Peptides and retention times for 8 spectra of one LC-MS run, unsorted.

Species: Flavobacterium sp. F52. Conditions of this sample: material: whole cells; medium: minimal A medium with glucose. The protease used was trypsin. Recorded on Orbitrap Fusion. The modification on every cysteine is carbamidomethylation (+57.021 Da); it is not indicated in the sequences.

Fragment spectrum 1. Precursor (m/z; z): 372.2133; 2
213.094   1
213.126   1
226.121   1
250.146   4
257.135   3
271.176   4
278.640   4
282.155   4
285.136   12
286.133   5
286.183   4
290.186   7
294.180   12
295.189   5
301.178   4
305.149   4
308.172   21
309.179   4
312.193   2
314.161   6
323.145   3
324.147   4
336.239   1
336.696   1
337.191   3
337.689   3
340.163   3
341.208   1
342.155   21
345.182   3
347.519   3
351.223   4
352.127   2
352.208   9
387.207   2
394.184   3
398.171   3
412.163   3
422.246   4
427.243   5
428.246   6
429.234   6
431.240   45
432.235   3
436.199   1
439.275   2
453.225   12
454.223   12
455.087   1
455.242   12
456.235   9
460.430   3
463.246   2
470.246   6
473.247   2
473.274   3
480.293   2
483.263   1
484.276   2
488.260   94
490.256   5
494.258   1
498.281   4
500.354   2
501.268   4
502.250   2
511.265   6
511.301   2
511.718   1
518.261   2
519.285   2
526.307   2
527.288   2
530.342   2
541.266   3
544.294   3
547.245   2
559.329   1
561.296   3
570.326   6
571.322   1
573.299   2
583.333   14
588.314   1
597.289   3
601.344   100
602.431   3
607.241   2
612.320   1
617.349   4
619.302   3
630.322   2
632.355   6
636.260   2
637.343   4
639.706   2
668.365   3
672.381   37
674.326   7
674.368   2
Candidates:
1. AALGHFK | 0.98
Annotated peaks: 285.136 -> HF internal; 294.180 -> y2; 301.178 -> y5++; 308.172 -> LGH internal; 336.696 -> y6++; 342.155 -> GHF internal; 431.240 -> y3; 432.235 -> b5-H2O; 455.242 -> LGHF internal; 488.260 -> y4; 601.344 -> y5; 672.381 -> y6
RT (min): 13.7

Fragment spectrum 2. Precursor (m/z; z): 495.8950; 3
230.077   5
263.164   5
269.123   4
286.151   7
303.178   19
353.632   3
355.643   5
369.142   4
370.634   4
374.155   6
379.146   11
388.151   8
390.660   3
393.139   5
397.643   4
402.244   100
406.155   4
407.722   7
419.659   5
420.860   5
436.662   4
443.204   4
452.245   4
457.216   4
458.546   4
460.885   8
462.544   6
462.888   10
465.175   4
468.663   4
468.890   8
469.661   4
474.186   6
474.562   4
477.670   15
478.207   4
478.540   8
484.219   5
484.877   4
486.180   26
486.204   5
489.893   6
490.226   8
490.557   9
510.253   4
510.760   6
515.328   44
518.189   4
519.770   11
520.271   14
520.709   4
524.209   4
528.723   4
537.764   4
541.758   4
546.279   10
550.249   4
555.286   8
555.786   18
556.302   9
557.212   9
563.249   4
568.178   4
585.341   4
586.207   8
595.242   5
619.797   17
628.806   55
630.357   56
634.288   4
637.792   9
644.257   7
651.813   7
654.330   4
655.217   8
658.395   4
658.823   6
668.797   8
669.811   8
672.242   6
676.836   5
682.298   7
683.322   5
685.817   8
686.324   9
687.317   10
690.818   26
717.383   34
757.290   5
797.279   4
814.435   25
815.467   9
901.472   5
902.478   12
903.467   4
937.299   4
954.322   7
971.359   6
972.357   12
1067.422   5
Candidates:
1. DNM[+15.9949]AHSPSDLVQR | 0.99
Annotated peaks: 230.077 -> b2; 286.151 -> y2-NH3; 303.178 -> y2; 402.244 -> y3; 407.722 -> y7++; 419.659 -> b8-H2O++; 474.562 -> prec-CH4SO+++; 477.670 -> b9-NH3++; 486.180 -> b9++; 489.893 -> prec-H2O+++; 490.226 -> prec-NH3+++; 490.557 -> prec-NH3+++ M+1; 510.760 -> y9-H2O++; 515.328 -> y4; 519.770 -> y9++; 546.279 -> y10-H2O++; 555.286 -> y10++; 568.178 -> b5-NH3; 619.797 -> y11-H2O++; 628.806 -> y11++; 630.357 -> y5; 655.217 -> b6-NH3; 672.242 -> b6; 685.817 -> y12++; 686.324 -> y12++ M+1; 717.383 -> y6; 814.435 -> y7; 901.472 -> y8; 954.322 -> b9-NH3; 971.359 -> b9; 1067.422 -> b10-NH3
RT (min): 16.8

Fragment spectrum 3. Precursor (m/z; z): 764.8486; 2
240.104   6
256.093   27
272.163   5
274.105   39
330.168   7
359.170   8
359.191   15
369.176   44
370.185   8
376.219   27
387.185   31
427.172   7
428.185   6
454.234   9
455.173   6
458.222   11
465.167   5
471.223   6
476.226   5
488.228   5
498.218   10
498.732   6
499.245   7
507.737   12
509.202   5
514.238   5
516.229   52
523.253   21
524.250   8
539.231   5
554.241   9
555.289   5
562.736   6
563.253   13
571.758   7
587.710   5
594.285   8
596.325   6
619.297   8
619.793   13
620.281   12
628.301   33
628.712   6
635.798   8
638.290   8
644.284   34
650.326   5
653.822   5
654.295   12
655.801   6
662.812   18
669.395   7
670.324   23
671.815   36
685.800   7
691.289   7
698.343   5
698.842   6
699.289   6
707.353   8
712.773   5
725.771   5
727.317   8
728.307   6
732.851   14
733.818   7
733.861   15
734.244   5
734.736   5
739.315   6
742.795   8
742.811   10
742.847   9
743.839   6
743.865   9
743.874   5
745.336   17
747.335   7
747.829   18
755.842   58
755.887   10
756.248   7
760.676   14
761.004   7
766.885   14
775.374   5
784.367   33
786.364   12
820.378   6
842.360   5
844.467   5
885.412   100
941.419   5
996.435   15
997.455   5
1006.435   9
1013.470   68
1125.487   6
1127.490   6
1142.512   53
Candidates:
1. DASLEQTNFM[+15.9949]TQK | 0.99
Annotated peaks: 256.093 -> b3-H2O; 274.105 -> b3; 359.191 -> y3-NH3; 369.176 -> b4-H2O; 376.219 -> y3; 387.185 -> b4; 458.222 -> SLEQ internal; 498.218 -> b5-H2O; 498.732 -> y8-NH3++; 516.229 -> b5; 523.253 -> y4; 563.253 -> y9-NH3++; 571.758 -> y9++; 619.297 -> y10-H2O++; 619.793 -> y10-NH3++; 628.301 -> y10++; 644.284 -> b6; 662.812 -> y11-H2O++; 670.324 -> y5; 671.815 -> y11++; 698.343 -> y12-H2O++; 698.842 -> y12-H2O++ M+1; 727.317 -> b7-H2O; 728.307 -> b7-NH3; 732.851 -> prec-CH4SO++; 745.336 -> b7; 755.842 -> prec-H2O++; 784.367 -> y6; 842.360 -> b8-NH3; 885.412 -> y7; 996.435 -> y8-NH3; 1006.435 -> b9; 1013.470 -> y8; 1125.487 -> y9-NH3; 1142.512 -> y9
RT (min): 21.4

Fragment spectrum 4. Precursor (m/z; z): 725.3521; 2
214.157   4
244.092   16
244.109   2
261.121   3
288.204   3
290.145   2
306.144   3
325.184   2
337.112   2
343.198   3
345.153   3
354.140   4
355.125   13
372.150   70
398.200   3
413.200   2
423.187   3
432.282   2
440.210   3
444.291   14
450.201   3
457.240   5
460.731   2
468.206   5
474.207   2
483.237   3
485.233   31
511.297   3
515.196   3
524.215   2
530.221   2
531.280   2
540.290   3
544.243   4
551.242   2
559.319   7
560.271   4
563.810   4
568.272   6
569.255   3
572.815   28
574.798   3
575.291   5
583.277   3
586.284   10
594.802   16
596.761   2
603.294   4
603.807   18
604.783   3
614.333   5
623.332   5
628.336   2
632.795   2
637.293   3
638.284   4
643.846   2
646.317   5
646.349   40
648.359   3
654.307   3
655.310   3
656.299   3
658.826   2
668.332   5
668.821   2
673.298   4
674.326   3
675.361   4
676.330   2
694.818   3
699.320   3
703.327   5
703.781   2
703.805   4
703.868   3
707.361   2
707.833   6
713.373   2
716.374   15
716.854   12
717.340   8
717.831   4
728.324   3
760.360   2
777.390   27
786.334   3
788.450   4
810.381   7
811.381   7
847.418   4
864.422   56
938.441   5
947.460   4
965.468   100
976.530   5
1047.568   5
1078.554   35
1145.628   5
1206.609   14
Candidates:
1. DQQITSMSDGVIR | 0.99
Annotated peaks: 244.092 -> b2; 288.204 -> y2; 325.184 -> QIT-H2O internal; 343.198 -> QIT internal; 354.140 -> b3-H2O; 355.125 -> b3-NH3; 372.150 -> b3; 444.291 -> y4; 457.240 -> a4; 468.206 -> b4-NH3; 483.237 -> y9++; 485.233 -> b4; 559.319 -> y5; 568.272 -> b5-H2O; 569.255 -> b5-NH3; 586.284 -> b5; 594.802 -> y11-H2O++; 603.807 -> y11++; 628.336 -> y6-H2O; 646.349 -> y6; 655.310 -> b6-H2O; 658.826 -> y12-H2O++; 760.360 -> y7-NH3; 777.390 -> y7; 786.334 -> b7-H2O; 864.422 -> y8; 947.460 -> y9-H2O; 965.468 -> y9; 1078.554 -> y10; 1206.609 -> y11
RT (min): 28.1

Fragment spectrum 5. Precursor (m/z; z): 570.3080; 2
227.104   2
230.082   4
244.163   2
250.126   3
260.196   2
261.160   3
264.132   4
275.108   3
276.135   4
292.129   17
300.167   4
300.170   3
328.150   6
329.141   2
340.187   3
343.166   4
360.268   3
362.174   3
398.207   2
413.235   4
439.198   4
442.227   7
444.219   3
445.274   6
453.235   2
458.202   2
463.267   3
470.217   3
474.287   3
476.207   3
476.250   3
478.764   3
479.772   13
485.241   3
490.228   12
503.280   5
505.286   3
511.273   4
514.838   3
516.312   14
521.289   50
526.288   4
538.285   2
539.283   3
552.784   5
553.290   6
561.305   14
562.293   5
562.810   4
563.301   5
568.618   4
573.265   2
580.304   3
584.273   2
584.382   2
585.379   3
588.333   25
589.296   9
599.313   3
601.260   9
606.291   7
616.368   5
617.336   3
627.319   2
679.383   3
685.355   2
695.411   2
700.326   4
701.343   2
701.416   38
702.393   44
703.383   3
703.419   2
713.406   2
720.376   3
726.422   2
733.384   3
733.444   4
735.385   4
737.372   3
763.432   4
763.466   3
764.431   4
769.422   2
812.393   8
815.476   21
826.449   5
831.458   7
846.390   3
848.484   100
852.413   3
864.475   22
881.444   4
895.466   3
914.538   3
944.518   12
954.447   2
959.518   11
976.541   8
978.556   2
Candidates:
1. YQFINDVLK | 0.99
Annotated peaks: 260.196 -> y2; 264.132 -> a2; 292.129 -> b2; 329.141 -> NDV internal; 439.198 -> b3; 442.227 -> INDV internal; 474.287 -> y4; 479.772 -> y8-H2O++; 490.228 -> FIND internal; 561.305 -> prec-H2O++; 588.333 -> y5; 701.416 -> y6; 831.458 -> y7-NH3; 848.484 -> y7; 959.518 -> y8-NH3; 976.541 -> y8
RT (min): 36.2

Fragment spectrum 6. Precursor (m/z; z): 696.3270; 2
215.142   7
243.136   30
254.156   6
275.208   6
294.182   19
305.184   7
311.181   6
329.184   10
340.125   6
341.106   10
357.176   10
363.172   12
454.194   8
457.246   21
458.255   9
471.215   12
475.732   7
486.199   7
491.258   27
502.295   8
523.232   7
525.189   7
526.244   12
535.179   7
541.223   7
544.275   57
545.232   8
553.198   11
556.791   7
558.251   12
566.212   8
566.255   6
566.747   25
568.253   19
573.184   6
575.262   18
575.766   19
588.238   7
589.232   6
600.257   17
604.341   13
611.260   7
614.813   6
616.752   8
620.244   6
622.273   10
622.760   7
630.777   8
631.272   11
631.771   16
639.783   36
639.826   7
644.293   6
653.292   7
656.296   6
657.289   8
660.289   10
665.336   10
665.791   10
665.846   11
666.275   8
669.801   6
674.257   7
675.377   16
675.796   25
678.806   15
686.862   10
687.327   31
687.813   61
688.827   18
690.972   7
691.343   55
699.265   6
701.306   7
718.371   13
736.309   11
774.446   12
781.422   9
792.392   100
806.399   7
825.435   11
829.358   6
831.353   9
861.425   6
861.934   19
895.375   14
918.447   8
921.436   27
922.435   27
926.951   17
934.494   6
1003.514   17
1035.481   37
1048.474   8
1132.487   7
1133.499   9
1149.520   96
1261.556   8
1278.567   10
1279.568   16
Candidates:
1. IENNETFSYFK | 0.99
Annotated peaks: 215.142 -> a2; 243.136 -> b2; 294.182 -> y2; 329.184 -> a3; 357.176 -> b3; 454.194 -> b4-NH3; 457.246 -> y3; 471.215 -> b4; 544.275 -> y4; 566.255 -> y9-H2O++; 566.747 -> y9-NH3++; 575.262 -> y9++; 575.766 -> y9++ M+1; 600.257 -> b5; 630.777 -> y10-H2O++; 631.272 -> y10-NH3++; 631.771 -> y10-NH3++ M+1; 639.783 -> y10++; 687.327 -> prec-H2O++; 687.813 -> prec-NH3++; 691.343 -> y5; 701.306 -> b6; 792.392 -> y6; 831.353 -> b7-NH3; 921.436 -> y7; 922.435 -> y7 M+1; 1035.481 -> y8; 1132.487 -> y9-NH3; 1133.499 -> y9-NH3 M+1; 1149.520 -> y9; 1261.556 -> y10-NH3; 1278.567 -> y10
RT (min): 30.8

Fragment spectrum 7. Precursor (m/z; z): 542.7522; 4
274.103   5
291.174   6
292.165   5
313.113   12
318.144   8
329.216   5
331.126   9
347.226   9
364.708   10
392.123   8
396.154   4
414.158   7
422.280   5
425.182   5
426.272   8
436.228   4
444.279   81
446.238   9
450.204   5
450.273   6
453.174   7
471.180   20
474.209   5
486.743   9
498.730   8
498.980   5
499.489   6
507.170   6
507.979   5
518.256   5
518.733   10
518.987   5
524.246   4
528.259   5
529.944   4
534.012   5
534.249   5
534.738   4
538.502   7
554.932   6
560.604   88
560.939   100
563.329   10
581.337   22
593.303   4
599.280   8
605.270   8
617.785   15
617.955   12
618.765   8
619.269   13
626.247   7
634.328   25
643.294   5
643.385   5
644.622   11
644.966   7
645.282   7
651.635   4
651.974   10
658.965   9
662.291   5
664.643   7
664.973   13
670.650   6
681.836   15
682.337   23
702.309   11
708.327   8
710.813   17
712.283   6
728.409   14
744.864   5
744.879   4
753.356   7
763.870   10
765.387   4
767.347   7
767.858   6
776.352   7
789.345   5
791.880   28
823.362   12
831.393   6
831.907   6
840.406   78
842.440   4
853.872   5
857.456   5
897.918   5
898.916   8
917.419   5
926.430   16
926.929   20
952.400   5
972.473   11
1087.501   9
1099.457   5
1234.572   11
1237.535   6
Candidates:
1. GTGTGDPGYKFDDEFHPSLK | 0.99
Annotated peaks: 274.103 -> TGD internal; 291.174 -> y5++; 292.165 -> YK internal; 318.144 -> PGY internal; 329.216 -> y3-H2O; 331.126 -> GTGD internal; 347.226 -> y3; 364.708 -> y6++; 426.272 -> y4-H2O; 444.279 -> y4; 446.238 -> PGYK internal; 471.180 -> b6-H2O; 486.743 -> y8++; 507.170 -> FDDE internal; 528.259 -> y13+++; 538.502 -> prec-NH3++++; 560.604 -> y14+++; 560.939 -> y14+++ M+1; 563.329 -> y5-H2O; 581.337 -> y5; 593.303 -> PGYKF internal; 617.785 -> y10++; 617.955 -> y16+++; 651.635 -> y17+++; 651.974 -> y17+++ M+1; 670.650 -> y18+++; 681.836 -> y11++; 682.337 -> y11++ M+1; 712.283 -> b14-NH3++; 728.409 -> y6; 791.880 -> y13++; 831.393 -> y14-H2O++; 840.406 -> y14++; 857.456 -> y7; 897.918 -> y15++; 917.419 -> y16-H2O++; 926.430 -> y16++; 926.929 -> y16++ M+1; 972.473 -> y8; 1087.501 -> y9; 1234.572 -> y10
RT (min): 28.9

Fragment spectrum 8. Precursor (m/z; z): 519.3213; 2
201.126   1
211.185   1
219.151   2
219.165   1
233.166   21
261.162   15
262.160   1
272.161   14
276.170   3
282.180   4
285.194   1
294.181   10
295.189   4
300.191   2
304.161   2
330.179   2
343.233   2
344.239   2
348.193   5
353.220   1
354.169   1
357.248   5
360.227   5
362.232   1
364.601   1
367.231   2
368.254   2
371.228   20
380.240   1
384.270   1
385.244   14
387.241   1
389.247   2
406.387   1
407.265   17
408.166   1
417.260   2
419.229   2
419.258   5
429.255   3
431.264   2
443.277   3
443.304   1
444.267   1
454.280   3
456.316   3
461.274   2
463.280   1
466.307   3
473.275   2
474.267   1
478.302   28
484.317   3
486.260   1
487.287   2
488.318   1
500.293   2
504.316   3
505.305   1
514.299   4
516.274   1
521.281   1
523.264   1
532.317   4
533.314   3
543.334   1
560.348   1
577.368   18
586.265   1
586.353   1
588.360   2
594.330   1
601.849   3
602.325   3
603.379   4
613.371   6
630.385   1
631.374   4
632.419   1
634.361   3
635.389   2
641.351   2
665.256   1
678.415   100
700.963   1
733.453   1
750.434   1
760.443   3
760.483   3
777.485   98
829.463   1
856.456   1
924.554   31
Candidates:
1. LFVTVALFK | 0.99
Annotated peaks: 233.166 -> a2; 261.162 -> b2; 272.161 -> TVA internal; 276.170 -> y2-H2O; 282.180 -> VTV-H2O internal; 294.181 -> y2; 300.191 -> VTV internal; 330.179 -> FVT-H2O internal; 348.193 -> FVT internal; 360.227 -> b3; 371.228 -> VTVA internal; 380.240 -> y7-H2O++; 385.244 -> TVAL internal; 389.247 -> y7++; 407.265 -> y3; 431.264 -> VALF internal; 461.274 -> b4; 478.302 -> y4; 560.348 -> b5; 577.368 -> y5; 613.371 -> b6-H2O; 631.374 -> b6; 678.415 -> y6; 777.485 -> y7; 924.554 -> y8
RT (min): 42.3